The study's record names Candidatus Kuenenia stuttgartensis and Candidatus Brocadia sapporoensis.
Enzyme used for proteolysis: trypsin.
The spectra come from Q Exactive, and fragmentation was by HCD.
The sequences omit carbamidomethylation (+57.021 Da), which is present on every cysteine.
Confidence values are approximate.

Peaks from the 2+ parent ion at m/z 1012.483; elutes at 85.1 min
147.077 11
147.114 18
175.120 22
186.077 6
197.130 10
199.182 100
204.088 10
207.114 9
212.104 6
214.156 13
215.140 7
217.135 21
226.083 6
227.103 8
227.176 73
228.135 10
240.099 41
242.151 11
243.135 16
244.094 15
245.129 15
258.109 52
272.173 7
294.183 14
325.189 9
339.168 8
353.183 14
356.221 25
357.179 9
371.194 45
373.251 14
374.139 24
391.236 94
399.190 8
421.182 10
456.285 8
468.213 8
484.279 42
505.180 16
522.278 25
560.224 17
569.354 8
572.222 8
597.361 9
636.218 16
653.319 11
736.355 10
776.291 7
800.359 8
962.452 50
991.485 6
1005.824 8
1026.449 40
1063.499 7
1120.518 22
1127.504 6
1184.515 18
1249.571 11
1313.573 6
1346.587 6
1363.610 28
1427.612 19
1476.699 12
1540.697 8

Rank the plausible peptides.
IIEQINEGTPEM(+15.99)MMPFK
Confidence: 95%
Next best: IIEQINEGTPEMM(+15.99)MPFK (prob. 5%)

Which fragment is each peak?
147.114 -> y1, 199.182 -> a2, 214.156 -> int(QI-CO), 215.140 -> int(IE-CO), 217.135 -> int(PF-CO), 226.083 -> int(NE-H2O), 227.103 -> int(PE), 227.176 -> b2, 228.135 -> int(IN), 240.099 -> int(EQ-H2O), 242.151 -> int(QI), 243.135 -> int(IE), 244.094 -> int(NE), 245.129 -> int(PF), 258.109 -> int(EQ), 294.183 -> y2, 339.168 -> int(INE-H2O), 353.183 -> int(IEQ-H2O), 356.221 -> b3, 357.179 -> int(INE), 371.194 -> int(IEQ), 374.139 -> int(PEM(+15.99)), 391.236 -> y3, 456.285 -> a4, 484.279 -> b4, 505.180 -> int(PEM(+15.99)M), 522.278 -> y4, 597.361 -> b5, 636.218 -> int(PEM(+15.99)MM), 653.319 -> y5, 736.355 -> y6-CH4SO, 800.359 -> y6, 962.452 -> y8-CH4SO, 1026.449 -> y8, 1063.499 -> y9-CH4SO, 1120.518 -> y10-CH4SO, 1127.504 -> y9, 1184.515 -> y10, 1249.571 -> y11-CH4SO, 1313.573 -> y11, 1363.610 -> y12-CH4SO, 1427.612 -> y12, 1476.699 -> y13-CH4SO, 1540.697 -> y13